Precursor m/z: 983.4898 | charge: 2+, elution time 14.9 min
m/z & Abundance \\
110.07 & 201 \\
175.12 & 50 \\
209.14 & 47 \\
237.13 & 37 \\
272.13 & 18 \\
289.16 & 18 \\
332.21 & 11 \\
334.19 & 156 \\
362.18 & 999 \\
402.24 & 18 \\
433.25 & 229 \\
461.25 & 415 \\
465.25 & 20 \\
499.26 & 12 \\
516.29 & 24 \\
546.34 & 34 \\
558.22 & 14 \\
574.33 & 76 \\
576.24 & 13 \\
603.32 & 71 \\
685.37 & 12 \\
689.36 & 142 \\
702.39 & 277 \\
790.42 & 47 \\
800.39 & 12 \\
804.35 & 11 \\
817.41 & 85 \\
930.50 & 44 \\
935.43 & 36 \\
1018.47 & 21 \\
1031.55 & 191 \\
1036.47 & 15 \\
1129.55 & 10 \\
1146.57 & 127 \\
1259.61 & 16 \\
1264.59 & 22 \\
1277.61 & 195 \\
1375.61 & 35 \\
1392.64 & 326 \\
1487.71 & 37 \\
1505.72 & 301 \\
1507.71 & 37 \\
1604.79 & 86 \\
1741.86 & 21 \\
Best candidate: [-17.0265]-QIHVIDMDTIDVSNLNR
ID confidence: 0.99
Close rivals: none
Monoisotopic mass: 1964.9626 Da | Precursor mass error: +1.3 ppm | Cleavages seen: 15 of 16 | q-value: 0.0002 | Order not fixed by the main ion series: Q1-I2
Fragment annotation: 362.18: b3; 461.25: b4; 1392.64: y12; 1505.72: y13; 702.39: y6; 433.25: a4; 110.07: Imm-H; 1277.61: y11; 1031.55: y9; 334.19: a3; 689.36: b6; 1146.57: y10; 1604.79: y14; 817.41: y7; 574.33: b5; 603.32: y5; 175.12: y1; 209.14: int. HV-CO; 930.50: y8; 1487.71: y13-H2O; 237.13: int. HV; 935.43: b8; 1375.61: y12-NH3; 546.34: a5; 516.29: y4; 1264.59: b11; 1741.86: y15; 1018.47: b9-H2O; 465.25: int. HVID; 289.16: y2; 402.24: y3; 272.13: y2-NH3; 1259.61: y11-H2O; 1036.47: b9; 499.26: y4-NH3; 800.39: y7-NH3; 685.37: y6-NH3; 1129.55: y10-NH3

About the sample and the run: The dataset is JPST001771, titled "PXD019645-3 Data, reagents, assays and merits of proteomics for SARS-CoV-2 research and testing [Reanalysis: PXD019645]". Recorded for this sample: material: cells. Enzymatic digestion was performed using trypsin. Instrument | Orbitrap Fusion Lumos.